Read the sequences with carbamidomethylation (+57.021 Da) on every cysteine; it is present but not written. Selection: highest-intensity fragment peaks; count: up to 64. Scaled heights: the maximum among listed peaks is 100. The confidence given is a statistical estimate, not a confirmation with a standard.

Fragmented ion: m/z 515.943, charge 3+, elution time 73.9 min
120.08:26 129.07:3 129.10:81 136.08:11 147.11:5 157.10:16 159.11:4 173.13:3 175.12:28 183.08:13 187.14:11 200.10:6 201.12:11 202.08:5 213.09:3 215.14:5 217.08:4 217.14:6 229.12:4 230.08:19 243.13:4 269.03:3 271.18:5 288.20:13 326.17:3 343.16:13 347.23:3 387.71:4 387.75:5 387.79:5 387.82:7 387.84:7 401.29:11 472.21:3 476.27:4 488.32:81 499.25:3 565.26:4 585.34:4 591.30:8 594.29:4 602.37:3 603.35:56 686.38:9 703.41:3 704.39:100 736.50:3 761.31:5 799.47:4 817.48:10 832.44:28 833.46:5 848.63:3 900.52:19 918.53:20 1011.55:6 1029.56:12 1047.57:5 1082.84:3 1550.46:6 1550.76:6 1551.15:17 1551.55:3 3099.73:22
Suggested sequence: GVNDLETLTN[+0.9840]SLLR 0.99
Modified residues: deamidation on N10; Elemental formula: C65H112N18O25; Theoretical neutral mass: 1544.8046 Da; Backbone bonds with an ion: 10 of 13; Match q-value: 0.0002; Precursor neutral mass: 1544.807 Da; Residues the ladder does not order: G1-V2, N3-L5
Matched peaks:
129.10	a2
157.10	b2
173.13	internal SL-CO
175.12	y1
187.14	internal TL-CO
201.12	internal SL
202.08	internal ND-CO
215.14	internal TL
217.08	internal TN[+0.9840]
229.12	internal DL
230.08	internal ND
243.13	internal LE
271.18	y2-NH3
288.20	y2
343.16	internal NDL
401.29	y3
472.21	internal NDLE
488.32	y4
499.25	b5
585.34	y5-H2O
603.35	y5
686.38	y6-H2O
704.39	y6
799.47	y7-H2O
817.48	y7
900.52	y8-H2O
918.53	y8
1029.56	y9-H2O
1047.57	y9

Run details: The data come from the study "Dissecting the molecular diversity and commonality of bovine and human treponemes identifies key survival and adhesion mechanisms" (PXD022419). The sample was digested using trypsin. Data were collected on Q Exactive.